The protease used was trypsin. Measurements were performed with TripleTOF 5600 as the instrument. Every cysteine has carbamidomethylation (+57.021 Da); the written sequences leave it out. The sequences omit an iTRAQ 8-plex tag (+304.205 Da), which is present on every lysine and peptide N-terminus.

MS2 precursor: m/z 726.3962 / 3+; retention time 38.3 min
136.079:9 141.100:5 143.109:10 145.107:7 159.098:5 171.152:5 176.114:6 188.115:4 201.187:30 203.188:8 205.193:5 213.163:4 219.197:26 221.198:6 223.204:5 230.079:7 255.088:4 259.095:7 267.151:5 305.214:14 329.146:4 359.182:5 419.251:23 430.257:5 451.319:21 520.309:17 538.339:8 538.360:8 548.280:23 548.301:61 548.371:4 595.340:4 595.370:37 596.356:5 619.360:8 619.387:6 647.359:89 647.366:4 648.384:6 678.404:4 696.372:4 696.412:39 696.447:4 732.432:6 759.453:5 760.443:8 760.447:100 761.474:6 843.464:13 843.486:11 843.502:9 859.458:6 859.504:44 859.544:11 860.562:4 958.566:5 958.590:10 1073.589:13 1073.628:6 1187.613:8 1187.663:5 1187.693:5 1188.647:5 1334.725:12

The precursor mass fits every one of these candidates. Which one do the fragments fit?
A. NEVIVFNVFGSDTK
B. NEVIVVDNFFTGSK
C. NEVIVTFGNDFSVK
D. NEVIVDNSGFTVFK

B
Ion matches (b and y): 6 for A, 14 for B, 6 for C and 6 for D.

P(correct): 99%
Explained peaks:
m/z 230.079: int DN
m/z 305.214: tag ion
m/z 329.146: int VDN
m/z 419.251: b1
m/z 451.319: y1
m/z 520.309: a2
m/z 538.360: y2
m/z 548.301: b2
m/z 595.370: y3
m/z 619.360: a3
m/z 647.366: b3
m/z 678.404: y4-H2O
m/z 696.412: y4
m/z 760.447: b4
m/z 843.486: y5
m/z 859.504: b5
m/z 958.590: b6
m/z 1073.628: b7
m/z 1187.663: b8
m/z 1334.725: b9